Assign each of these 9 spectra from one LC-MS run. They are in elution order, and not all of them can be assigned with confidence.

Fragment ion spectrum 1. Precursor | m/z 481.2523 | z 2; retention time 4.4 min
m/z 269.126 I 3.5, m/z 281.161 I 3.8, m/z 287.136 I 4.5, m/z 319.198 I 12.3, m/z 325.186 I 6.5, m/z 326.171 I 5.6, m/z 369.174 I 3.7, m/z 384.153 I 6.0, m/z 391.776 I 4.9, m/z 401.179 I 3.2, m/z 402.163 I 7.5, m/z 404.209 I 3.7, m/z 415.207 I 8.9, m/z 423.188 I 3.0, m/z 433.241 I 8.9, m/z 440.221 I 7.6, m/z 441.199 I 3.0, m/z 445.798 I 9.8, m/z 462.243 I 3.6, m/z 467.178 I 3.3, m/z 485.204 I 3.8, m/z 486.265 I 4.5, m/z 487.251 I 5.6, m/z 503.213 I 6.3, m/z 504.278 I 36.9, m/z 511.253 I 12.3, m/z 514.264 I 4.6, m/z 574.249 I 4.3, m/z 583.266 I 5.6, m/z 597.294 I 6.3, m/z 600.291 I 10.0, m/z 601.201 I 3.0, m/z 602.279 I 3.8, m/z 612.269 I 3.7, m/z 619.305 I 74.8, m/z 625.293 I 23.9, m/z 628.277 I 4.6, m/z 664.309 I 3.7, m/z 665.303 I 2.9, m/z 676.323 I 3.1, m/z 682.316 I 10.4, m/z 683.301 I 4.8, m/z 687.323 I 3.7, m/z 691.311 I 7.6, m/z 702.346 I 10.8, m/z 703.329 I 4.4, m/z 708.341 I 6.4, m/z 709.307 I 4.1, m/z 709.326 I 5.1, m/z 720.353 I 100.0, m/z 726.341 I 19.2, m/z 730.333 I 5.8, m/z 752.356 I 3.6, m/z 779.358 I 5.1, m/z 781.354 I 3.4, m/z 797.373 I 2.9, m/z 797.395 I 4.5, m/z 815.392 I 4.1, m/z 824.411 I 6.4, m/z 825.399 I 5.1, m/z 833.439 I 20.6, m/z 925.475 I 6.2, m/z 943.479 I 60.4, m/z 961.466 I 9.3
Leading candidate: QLTDANTAK
Confidence: almost certain, 99%
Modifications: none; Calculated monoisotopic mass: 960.4876 Da; Precursor error: +2.5 ppm; Intensity explained: 58%; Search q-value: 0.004; Residues the ladder does not order: T7-A8
Ion assignments:
y3: 319.198
y4: 433.241
y5: 504.278
y6: 619.305
y7: 720.353
y8: 833.439
b8: 815.392
y5-H2O: 486.265
y5-NH3: 487.251
y6-NH3: 602.279
y7-H2O: 702.346
y7-NH3: 703.329
b3-H2O: 325.186
b3-NH3: 326.171
b4-NH3: 441.199
b5-H2O: 511.253
b6-H2O: 625.293
b7-H2O: 726.341
b8-H2O: 797.373
int(ANT-H2O): 269.126
int(ANT): 287.136
int(TDAN): 402.163

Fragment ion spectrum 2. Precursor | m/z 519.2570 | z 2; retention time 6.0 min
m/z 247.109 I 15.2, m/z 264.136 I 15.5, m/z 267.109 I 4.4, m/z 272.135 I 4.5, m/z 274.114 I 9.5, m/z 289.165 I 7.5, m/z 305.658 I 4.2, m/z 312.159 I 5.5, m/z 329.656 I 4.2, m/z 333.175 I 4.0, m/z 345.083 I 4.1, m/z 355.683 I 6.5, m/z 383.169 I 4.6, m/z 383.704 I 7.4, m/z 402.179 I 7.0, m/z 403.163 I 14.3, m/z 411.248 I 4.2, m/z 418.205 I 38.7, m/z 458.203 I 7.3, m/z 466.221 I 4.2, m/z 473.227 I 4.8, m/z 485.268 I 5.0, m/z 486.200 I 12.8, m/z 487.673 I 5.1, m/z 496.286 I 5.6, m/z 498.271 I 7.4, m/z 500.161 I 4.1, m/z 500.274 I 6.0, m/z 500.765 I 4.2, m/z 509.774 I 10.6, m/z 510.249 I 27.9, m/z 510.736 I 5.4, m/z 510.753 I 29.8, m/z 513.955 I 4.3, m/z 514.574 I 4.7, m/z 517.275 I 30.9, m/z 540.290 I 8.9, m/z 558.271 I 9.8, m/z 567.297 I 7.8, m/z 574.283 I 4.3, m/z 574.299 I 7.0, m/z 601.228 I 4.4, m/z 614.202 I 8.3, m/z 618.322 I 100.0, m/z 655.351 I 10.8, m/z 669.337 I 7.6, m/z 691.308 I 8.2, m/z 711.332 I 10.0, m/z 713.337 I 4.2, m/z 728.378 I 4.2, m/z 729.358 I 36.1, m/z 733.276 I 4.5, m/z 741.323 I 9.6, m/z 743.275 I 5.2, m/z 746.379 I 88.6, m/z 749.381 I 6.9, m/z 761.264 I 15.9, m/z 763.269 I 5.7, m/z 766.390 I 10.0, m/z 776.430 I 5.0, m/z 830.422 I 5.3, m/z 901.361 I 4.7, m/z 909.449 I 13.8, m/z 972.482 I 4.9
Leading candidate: QYQTVENR
Confidence: almost certain, 98%
Modifications: none; Calculated monoisotopic mass: 1036.4938 Da; Precursor error: +5.5 ppm; Intensity explained: 58%; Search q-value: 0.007; Residues the ladder does not order: N7-R8
Ion assignments:
y2: 289.165
y3: 418.205
y4: 517.275
y5: 618.322
y6: 746.379
y7: 909.449
y2-NH3: 272.135
y6-H2O: 728.378
y6-NH3: 729.358
b2-H2O: 274.114
b3-H2O: 402.179
b3-NH3: 403.163
a2: 264.136
parent-H2O++: 510.249
parent-NH3++: 510.736
parent-H2O++ 13C: 510.753

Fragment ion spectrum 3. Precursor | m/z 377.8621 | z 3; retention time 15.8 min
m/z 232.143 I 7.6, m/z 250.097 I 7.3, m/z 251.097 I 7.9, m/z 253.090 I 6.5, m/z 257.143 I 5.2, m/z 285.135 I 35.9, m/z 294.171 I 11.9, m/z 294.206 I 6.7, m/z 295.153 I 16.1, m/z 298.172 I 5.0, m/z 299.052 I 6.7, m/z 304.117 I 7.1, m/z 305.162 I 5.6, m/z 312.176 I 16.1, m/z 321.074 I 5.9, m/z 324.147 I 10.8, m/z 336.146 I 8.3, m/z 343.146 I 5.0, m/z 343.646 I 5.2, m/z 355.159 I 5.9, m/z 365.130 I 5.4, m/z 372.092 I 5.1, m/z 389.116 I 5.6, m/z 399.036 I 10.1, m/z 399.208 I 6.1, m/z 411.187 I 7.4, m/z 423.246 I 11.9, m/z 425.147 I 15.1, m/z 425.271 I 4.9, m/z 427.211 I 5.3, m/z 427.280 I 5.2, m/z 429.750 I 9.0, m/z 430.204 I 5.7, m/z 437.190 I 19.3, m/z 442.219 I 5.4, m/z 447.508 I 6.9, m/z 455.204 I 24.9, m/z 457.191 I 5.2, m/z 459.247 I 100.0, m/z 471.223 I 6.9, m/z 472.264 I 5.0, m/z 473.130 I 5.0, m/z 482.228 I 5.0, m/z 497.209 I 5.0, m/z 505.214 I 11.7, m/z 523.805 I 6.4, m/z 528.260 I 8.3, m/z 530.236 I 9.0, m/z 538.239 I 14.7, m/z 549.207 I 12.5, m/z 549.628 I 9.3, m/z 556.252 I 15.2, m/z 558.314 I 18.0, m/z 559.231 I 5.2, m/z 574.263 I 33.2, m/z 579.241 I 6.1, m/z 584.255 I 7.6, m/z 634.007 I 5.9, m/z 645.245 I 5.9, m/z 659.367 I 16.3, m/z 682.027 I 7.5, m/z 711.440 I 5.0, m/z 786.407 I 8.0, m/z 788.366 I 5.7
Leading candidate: HFSTTVFHR
Confidence: highly likely, 95%
Modifications: none; Calculated monoisotopic mass: 1130.5621 Da; Precursor error: +2.1 ppm; Intensity explained: 42%; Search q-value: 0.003; Residues the ladder does not order: H1-F2, S3-T4, H8-R9
Ion assignments:
y2: 312.176
y3: 459.247
y4: 558.314
y5: 659.367
b2: 285.135
b5: 574.263
y2-NH3: 295.153
y3-NH3: 442.219
b4-H2O: 455.204
b5-H2O: 556.252
a2: 257.143

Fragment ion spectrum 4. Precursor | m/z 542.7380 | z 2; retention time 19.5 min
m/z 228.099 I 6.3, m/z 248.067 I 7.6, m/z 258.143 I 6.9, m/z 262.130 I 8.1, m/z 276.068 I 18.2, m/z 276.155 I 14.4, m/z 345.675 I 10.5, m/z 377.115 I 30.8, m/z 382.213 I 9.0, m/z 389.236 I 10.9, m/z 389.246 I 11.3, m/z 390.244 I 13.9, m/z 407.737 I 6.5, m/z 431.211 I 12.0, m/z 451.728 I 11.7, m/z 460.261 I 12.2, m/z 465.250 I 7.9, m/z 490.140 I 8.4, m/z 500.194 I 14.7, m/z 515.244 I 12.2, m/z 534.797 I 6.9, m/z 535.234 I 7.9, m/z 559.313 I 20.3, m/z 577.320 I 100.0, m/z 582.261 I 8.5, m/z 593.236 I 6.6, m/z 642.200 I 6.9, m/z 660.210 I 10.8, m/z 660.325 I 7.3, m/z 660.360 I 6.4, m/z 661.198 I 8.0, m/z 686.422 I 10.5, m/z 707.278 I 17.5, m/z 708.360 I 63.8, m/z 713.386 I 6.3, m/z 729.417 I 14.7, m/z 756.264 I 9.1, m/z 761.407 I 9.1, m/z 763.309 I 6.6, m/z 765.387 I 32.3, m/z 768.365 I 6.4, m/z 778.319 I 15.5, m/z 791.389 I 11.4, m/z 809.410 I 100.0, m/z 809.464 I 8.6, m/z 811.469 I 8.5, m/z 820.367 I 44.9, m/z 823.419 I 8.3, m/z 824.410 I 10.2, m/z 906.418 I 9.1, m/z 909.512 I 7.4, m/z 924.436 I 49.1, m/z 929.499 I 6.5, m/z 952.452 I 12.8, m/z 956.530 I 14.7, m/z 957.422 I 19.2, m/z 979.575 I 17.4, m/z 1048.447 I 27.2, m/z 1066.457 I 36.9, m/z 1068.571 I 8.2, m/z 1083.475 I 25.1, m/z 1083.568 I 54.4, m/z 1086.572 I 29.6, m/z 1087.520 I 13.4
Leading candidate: C[Carbamidomethyl]DTM[Oxidation]ATLEK
Confidence: more likely than not, 65%
Other candidates: anything else - less likely, 35%
Ion assignments:
y2: 276.155
y3: 389.236
y6: 708.360
y7: 809.410
y8: 924.436
b2: 276.068
b3: 377.115
y2-H2O: 258.143
y6-H2O++: 345.675
y7-H2O: 791.389
y8-H2O: 906.418
a2: 248.067

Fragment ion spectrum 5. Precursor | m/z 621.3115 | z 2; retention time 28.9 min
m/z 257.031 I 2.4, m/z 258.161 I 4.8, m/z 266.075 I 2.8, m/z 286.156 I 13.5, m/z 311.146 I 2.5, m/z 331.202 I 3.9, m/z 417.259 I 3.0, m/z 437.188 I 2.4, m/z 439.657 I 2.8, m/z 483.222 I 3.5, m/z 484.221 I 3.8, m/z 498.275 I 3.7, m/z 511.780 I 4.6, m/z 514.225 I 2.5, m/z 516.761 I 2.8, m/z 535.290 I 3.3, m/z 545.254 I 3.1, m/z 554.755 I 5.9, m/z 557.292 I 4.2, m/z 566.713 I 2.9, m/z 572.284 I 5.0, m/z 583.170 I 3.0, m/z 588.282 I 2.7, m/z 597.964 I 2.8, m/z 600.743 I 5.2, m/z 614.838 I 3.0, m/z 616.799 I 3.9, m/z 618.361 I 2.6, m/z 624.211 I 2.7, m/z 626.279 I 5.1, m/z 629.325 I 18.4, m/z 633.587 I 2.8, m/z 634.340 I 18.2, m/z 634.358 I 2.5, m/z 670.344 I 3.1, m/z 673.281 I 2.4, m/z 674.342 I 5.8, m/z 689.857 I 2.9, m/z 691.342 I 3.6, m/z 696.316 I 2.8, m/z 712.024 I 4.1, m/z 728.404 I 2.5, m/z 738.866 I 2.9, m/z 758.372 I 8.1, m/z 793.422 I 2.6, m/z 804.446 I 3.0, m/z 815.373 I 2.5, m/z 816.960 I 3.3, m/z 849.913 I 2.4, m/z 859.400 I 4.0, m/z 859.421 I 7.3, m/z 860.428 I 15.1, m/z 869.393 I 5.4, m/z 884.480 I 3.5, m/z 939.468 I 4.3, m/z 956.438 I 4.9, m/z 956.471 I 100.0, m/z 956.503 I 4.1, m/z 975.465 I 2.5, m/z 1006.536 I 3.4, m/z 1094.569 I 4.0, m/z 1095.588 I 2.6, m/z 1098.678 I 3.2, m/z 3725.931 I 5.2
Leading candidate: VWPTEPSNPSK
Confidence: highly likely, 85%
Other candidates: anything else - less likely, 15%
Modifications: none; Calculated monoisotopic mass: 1240.6088 Da; Precursor error: -0.3 ppm; Intensity explained: 44%; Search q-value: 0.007; Residues the ladder does not order: V1-W2, P6-N8, P9-K11
Ion assignments:
y3: 331.202
y6: 629.325
y7: 758.372
y8: 859.421
y9: 956.471
b2: 286.156
a2: 258.161
int(PSNPS): 483.222
int(PTEPSN): 626.279

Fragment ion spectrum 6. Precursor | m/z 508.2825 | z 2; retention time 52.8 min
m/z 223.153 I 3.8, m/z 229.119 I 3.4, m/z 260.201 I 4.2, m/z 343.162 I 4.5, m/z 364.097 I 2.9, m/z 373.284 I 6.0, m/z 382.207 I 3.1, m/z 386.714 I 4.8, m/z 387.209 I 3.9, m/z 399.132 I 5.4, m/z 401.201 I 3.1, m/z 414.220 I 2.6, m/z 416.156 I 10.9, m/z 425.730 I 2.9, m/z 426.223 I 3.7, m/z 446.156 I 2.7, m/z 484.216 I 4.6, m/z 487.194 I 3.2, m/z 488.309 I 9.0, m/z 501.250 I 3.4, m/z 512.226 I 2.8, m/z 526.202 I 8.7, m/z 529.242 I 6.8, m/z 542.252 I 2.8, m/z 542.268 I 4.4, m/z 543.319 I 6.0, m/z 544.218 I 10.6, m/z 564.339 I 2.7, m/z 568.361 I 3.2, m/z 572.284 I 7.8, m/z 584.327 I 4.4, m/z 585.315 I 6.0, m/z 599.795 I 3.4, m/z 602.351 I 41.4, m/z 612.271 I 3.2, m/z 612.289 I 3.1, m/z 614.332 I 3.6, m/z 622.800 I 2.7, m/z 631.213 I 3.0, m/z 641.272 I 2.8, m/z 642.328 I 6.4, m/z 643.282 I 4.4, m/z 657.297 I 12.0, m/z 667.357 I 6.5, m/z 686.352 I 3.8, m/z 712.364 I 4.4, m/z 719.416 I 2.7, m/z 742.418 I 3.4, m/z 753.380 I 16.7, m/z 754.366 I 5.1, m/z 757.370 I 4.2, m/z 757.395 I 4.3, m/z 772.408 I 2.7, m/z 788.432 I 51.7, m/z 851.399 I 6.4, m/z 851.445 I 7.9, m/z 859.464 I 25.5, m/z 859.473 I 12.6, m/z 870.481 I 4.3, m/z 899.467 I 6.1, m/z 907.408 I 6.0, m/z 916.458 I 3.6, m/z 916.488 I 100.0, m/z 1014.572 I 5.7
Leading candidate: VGAWNDILK
Confidence: almost certain, 99%
Modifications: none; Calculated monoisotopic mass: 1014.5498 Da; Precursor error: +0.6 ppm; Intensity explained: 56%; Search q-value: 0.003; Residues the ladder does not order: L8-K9
Ion assignments:
y2: 260.201
y3: 373.284
y4: 488.309
y5: 602.351
y6: 788.432
y7: 859.464
y8: 916.488
b4: 414.220
b6: 643.282
y5-NH3: 585.315
y8-NH3: 899.467
b8-H2O: 851.445
int(DI): 229.119
int(NDI): 343.162
int(WND): 416.156
int(AWND): 487.194
int(WNDI): 529.242

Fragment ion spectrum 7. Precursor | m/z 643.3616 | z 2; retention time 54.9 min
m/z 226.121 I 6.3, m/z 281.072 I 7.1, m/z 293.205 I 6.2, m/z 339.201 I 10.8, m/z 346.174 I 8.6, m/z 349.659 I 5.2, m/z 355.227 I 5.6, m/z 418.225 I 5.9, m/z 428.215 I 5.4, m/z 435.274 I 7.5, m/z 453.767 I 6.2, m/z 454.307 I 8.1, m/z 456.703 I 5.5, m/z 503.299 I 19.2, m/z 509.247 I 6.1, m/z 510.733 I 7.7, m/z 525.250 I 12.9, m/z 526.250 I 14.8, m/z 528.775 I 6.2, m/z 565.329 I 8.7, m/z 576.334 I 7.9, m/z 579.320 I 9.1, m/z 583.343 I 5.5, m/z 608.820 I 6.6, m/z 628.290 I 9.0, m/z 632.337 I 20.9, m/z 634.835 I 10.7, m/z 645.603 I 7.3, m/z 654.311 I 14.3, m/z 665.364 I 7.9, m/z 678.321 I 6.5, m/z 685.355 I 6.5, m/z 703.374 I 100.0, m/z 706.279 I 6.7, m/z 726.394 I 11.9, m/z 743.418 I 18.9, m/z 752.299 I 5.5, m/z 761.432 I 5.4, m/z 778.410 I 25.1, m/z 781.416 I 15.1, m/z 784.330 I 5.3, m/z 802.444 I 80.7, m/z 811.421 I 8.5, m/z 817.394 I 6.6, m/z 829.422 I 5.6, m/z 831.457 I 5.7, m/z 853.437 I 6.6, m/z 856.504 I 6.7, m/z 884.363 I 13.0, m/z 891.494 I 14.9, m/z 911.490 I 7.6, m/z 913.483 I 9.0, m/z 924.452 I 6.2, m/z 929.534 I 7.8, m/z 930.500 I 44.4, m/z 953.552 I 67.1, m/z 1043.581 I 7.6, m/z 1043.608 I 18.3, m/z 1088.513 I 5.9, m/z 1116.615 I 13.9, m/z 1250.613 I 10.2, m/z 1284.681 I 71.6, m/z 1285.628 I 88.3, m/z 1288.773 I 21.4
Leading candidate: ELLQVAEQISR
Confidence: almost certain, 98%
Modifications: none; Calculated monoisotopic mass: 1284.7038 Da; Precursor error: +3.8 ppm; Intensity explained: 33%; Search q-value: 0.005; Residues the ladder does not order: E1-L2, I9-R11
Ion assignments:
y4: 503.299
y5: 632.337
y6: 703.374
y7: 802.444
y8: 930.500
y9: 1043.581
b5: 583.343
b8: 911.490
y6-H2O: 685.355
y8-NH3: 913.483
b5-H2O: 565.329
parent-NH3++: 634.835
int(QVAE): 428.215
Probably mixed in: GIYPLQNVNIR/2 at m/z 643.87, with y6 743.418, y7 856.504, y8 953.552, y9 1116.615

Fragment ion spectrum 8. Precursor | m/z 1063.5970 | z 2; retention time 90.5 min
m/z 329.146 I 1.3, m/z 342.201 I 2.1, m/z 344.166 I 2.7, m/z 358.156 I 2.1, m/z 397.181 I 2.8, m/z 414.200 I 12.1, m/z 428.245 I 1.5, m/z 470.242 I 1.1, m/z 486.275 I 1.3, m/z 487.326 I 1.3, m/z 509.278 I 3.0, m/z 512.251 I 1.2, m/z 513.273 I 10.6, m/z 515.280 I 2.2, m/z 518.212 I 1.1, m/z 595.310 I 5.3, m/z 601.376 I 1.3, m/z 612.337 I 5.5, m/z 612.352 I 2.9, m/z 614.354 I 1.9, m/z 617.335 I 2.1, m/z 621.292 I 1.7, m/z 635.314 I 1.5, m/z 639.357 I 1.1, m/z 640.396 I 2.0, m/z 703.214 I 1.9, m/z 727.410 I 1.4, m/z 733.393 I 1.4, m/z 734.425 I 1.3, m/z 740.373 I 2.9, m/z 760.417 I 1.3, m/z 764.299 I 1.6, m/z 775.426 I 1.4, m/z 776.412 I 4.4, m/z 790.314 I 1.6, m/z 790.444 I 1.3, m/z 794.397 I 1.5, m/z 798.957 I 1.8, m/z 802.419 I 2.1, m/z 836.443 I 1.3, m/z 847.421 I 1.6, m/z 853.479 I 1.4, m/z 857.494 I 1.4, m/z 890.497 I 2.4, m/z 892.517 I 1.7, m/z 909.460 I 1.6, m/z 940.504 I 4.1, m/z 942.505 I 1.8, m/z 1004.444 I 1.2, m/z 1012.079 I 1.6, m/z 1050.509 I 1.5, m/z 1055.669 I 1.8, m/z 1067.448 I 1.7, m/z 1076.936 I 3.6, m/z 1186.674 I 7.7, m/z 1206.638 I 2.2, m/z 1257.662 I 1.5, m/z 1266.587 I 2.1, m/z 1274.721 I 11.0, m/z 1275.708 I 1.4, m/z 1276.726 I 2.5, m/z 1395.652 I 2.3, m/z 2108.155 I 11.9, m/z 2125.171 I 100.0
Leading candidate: DNLAVVQLSPTVIHVAFFR
Confidence: highly likely, 85%
Other candidates: DNLAVVQLSPTVVHIAFFR - less likely, 5%
Modifications: none; Calculated monoisotopic mass: 2125.1684 Da; Precursor error: +5.2 ppm; Intensity explained: 21%; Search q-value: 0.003; Residues the ladder does not order: D1-L3, Q7-L8, P10-I13, V15-R19
Ion assignments (top candidate):
y5: 639.357
y6: 776.412
y10: 1186.674
y16++: 892.517
b4: 414.200
b5: 513.273
b6: 612.337
b8: 853.479
b9: 940.504
y14-NH3++: 798.957
b6-NH3: 595.310
b8-NH3: 836.443

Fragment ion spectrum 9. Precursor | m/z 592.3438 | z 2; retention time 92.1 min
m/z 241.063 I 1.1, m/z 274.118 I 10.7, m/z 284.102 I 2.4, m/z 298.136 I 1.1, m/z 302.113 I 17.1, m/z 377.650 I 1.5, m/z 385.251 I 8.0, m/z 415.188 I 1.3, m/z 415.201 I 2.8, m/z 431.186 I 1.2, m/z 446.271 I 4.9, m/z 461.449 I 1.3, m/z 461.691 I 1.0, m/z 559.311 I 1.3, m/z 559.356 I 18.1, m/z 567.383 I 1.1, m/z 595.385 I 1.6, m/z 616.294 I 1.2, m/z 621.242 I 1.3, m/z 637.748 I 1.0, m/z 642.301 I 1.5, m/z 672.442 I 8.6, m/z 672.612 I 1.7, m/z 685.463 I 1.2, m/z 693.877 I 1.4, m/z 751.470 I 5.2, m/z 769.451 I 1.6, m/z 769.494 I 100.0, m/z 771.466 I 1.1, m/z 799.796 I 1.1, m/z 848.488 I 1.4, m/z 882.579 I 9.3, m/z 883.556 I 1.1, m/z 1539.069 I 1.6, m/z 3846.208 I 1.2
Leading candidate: DWLPIISALR
Confidence: highly likely, 95%
Modifications: none; Calculated monoisotopic mass: 1182.6761 Da; Precursor error: -2.6 ppm; Intensity explained: 84%; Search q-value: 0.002; Residues the ladder does not order: D1-W2, S7-R10
Ion assignments:
y4: 446.271
y5: 559.356
y6: 672.442
y7: 769.494
y7++: 385.251
y8: 882.579
b2: 302.113
b3: 415.201
b2-H2O: 284.102
a2: 274.118
int(PIISAL): 595.385

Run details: The sample is from Adineta vaga. Sample conditions: material: whole animal soluble protein extract. Cleaved with trypsin. The experiment used timsTOF Pro as its mass spectrometer.